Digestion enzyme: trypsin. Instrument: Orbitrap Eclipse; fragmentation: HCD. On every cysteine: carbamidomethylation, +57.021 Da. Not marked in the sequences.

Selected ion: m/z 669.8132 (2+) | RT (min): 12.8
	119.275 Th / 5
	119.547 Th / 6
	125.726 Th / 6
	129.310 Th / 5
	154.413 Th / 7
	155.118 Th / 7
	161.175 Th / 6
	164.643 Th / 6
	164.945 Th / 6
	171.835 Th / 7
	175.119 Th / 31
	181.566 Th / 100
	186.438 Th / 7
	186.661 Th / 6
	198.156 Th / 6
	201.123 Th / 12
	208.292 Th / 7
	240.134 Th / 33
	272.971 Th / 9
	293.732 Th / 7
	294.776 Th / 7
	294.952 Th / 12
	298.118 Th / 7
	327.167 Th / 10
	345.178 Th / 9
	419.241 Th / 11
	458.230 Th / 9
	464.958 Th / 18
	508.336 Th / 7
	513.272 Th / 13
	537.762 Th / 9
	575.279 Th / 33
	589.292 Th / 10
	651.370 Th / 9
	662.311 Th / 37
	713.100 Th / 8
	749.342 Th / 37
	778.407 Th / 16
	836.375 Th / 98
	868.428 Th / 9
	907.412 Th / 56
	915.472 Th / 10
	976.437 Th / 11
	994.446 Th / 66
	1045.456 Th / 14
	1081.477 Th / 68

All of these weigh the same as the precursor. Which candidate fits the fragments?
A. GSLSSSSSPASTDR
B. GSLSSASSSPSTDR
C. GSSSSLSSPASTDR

Choice B, GSLSSASSSPSTDR. How many b and y ions match? 5 for A, 9 for B and 1 for C.

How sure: near certain
Assigned peaks: 836.375 y8, 1081.477 y11, 994.446 y10, 907.412 y9, 749.342 y7, 662.311 y6, 575.279 y5, 240.134 b3-H2O, 175.119 y1, 201.123 int(SL), 976.437 y10-H2O, 327.167 b4-H2O, 345.178 b4